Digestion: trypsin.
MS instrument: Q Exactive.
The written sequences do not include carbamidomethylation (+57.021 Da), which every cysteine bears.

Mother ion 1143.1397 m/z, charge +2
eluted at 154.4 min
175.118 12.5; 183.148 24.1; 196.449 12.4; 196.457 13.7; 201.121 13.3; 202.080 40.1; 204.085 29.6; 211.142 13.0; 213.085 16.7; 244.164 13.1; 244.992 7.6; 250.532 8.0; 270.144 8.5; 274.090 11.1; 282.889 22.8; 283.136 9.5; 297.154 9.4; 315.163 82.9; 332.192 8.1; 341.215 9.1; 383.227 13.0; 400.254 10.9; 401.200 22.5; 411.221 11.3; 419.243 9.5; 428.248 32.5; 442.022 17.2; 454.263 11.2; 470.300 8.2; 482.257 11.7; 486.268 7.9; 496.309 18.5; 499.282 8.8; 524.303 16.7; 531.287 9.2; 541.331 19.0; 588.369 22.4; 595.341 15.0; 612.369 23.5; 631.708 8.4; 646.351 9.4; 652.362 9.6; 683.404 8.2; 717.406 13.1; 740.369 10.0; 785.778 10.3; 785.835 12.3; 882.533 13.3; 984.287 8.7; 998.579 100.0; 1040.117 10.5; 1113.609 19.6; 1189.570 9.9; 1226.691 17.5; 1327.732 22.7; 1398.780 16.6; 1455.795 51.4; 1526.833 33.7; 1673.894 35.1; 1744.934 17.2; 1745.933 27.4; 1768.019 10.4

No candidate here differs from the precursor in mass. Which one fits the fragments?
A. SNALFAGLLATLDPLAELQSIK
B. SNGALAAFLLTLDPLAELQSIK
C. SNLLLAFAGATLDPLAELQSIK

Which one? C, SNLLLAFAGATLDPLAELQSIK. b and y ion matches: 8 for A, 7 for B and 16 for C.

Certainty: 0.98
Marked peaks:
183.15,int PL-CO
201.12,int SI
202.08,b2
211.14,int PL
213.09,int DP
297.15,b3-H2O
315.16,b3
332.19,int LAF
341.22,int NLL
400.25,a4
401.20,int ATLD
411.22,b4-NH3
428.25,b4
524.30,b5-NH3
541.33,b5
588.37,y5
595.34,b6-NH3
612.37,b6
652.36,int PLAELQ
717.41,y6
998.58,y9
1113.61,y10
1226.69,y11
1327.73,y12
1398.78,y13
1455.80,y14
1526.83,y15
1673.89,y16
1744.93,y17
1745.93,y17 13C